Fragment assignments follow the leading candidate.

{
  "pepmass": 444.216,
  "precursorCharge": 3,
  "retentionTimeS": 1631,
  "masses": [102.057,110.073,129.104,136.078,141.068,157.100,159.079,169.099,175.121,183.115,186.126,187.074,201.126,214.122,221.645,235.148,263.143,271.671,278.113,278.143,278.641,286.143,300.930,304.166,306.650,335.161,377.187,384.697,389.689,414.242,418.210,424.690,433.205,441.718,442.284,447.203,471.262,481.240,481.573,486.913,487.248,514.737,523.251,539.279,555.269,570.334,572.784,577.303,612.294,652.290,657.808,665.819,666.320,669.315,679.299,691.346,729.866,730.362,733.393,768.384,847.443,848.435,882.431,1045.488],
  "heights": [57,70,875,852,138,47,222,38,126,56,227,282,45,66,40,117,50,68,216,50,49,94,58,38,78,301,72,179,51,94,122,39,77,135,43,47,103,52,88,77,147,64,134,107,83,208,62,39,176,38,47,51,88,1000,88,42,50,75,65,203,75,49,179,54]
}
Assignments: 175.121 y1 +R, 304.166 y2 +E, 418.210 y3 +N, 555.269 y4 +H, 612.294 y5 +G, 306.650 y5²⁺, 669.315 y6 +G, 335.161 y6²⁺, 768.384 y7 +V, 384.697 y7²⁺, 882.431 y8 +N, 441.718 y8²⁺, 1045.488 y9 +Y, 523.251 y9²⁺, 572.784 y10²⁺ +V, 187.074 b2 +GE, 286.143 b3 +V, 652.290 y6-NH3, 433.205 y8-NH3²⁺, 514.737 y9-NH3²⁺, 159.079 a2, 665.819 precursor²⁺, 129.104 int. VG-CO, 157.100 int. VG, 186.126 int. NV-CO, 214.122 int. NV, 235.148 int. VY-CO, 263.143 int. VY, 377.187 int. VYN, 102.057 imm E, 110.073 imm H, 136.078 imm Y
Likeliest peptide: GEVYNVGGHNER
Reliability: 99%
PTMs: none
Matched intensity: 72%
Bond coverage: 10 of 11
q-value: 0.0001
Neutral mass: 1329.626 Da
Order not fixed by the main ion series: G1-E2

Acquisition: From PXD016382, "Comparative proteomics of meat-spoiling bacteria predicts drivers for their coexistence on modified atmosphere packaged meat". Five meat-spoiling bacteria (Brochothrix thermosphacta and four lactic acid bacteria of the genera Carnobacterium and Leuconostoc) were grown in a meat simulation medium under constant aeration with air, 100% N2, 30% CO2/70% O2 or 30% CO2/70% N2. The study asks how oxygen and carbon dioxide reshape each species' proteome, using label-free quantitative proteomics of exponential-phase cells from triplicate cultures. Experimental condition: material: bacterial cells; medium: meat simulation medium; time: exponential growth phase. The proteins were cleaved with trypsin. Spectra were acquired by HCD fragmentation; the instrument was Q Exactive HF-X.